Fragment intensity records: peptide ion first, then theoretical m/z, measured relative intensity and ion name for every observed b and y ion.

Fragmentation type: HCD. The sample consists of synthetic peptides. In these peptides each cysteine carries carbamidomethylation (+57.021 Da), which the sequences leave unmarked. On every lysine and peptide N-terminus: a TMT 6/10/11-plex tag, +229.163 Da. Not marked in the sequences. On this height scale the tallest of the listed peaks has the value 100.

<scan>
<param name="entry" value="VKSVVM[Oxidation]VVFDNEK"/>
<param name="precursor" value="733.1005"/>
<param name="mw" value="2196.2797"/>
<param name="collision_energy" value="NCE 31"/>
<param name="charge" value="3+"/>
<masses>329.239 343.752 376.276 387.268 436.802 441.232 486.336 490.766 505.318 559.854 609.388 619.361 658.922 686.497 732.457 734.388 773.529 789.970 846.992 872.597 881.457 911.513 935.031 971.665 980.525 1079.593 1118.701 1217.769 1226.629 1316.838 1325.697</masses>
<heights>4 3 24 5 29 6 38 3 11 65 83 42 91 2 20 46 2 26 4 5 100 7 3 8 39 13 3 3 7 4 3</heights>
<label>"b1" "b2 2+" "y1" "b3 2+" "b4 2+" "y5 2+" "b5 2+" "y6 2+" "y2" "b6 2+" "b7 2+" "y3" "b8 2+" "b2" "b9 2+" "y4" "b3" "b10 2+" "b11 2+" "b4" "y5" "b12 2+" "y12 2+" "b5" "y6" "y7" "b6" "b7" "y8" "b8" "y9"</label>
</scan>

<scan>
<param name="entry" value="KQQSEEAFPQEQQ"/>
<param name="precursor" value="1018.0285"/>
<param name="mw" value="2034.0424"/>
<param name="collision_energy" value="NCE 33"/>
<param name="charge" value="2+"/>
<masses>147.076 275.135 404.178 532.236 587.428 594.835 629.289 703.888 715.487 752.414 776.357 816.443 843.545 880.965 930.577 944.994 1059.620 1188.662 1259.700 1406.768 1631.879 1760.922</masses>
<heights>16 10 7 3 12 24 100 78 6 7 12 20 6 24 4 17 8 20 39 66 3 1</heights>
<label>"y1" "y2" "y3" "y4" "b1" "b6 2+" "y5" "b8 2+" "b2" "b9 2+" "y6" "b10 2+" "b3" "b11 2+" "b4" "b12 2+" "b5" "b6" "b7" "b8" "b10" "b11"</label>
</scan>

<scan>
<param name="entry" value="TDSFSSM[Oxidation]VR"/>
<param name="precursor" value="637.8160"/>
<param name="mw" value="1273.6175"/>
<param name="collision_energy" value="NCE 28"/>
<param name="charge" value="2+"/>
<masses>175.119 274.187 331.218 446.245 533.277 595.287 680.345 742.355 767.377 829.387 854.409 944.414 1001.445 1100.513</masses>
<heights>53 8 27 100 10 4 16 5 12 43 13 8 13 12</heights>
<label>"y1" "y2" "b1" "b2" "b3" "y5" "b4" "y6" "b5" "y7" "b6" "y8" "b7" "b8"</label>
</scan>